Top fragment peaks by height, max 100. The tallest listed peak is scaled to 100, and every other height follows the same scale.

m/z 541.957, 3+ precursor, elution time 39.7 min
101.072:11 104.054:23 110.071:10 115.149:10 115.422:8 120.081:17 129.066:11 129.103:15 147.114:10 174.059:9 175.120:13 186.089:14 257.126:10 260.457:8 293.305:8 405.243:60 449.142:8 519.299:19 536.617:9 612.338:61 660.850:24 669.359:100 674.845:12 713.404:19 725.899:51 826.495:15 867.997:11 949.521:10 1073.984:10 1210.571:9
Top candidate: [Acetyl]-MINWLDERLHVR
Probability correct: 99%
Competing matches: none
Modified residues: acetylation on the N-terminus
Share of listed intensity explained: 62%
Backbone bonds with an ion: 6 of 11
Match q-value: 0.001
Measured neutral mass: 1622.849 Da
Annotation: 669.359: y10++, 612.338: y9++, 405.243: y6++, 725.899: y11++, 660.850: y10-NH3++, 104.054: imm(M), 519.299: y8++, 175.120: y1, 110.071: imm(H), 174.059: b1

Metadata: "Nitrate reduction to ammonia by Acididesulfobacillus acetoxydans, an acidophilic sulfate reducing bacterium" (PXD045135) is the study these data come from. The sample was obtained from Acididesulfobacillus acetoxydans. Experimental condition: strain: DSM 29876; material: cells; medium: anoxic basal medium with glycerol and yeast extract; time: mid-exponential phase; treatment: nitrate as electron acceptor (20 mM nitrate). Proteins were cut into peptides with trypsin. Instrument used: Orbitrap Exploris 480. Fragmentation used: HCD.